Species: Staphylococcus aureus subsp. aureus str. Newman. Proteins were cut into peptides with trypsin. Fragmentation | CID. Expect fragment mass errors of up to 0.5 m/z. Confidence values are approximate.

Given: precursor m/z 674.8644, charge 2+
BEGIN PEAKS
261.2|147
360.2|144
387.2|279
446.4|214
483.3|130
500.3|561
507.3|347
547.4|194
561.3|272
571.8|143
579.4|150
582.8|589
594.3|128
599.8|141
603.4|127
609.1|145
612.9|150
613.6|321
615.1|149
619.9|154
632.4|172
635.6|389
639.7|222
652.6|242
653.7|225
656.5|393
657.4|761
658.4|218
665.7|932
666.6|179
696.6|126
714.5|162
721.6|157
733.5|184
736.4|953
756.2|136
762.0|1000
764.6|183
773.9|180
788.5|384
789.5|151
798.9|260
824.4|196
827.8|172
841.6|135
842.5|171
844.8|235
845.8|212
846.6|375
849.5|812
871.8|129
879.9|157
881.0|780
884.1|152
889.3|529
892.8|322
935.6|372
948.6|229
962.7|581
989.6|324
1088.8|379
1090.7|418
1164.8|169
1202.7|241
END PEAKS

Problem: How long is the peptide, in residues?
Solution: It contains 12 residues.

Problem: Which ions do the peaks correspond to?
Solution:
y4	446.4
y7	788.5
y8	935.6
y10	1164.8
y10^2+	582.8
y11^2+	639.7
b11	1202.7
y5 or b5	561.3
b6-NH3 or y6-H2O	657.4
precursor-H2O^2+	665.7
y7 isotope	789.5

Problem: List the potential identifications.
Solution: AITQFINDDALK
Match confidence: 90%
Runners-up: none close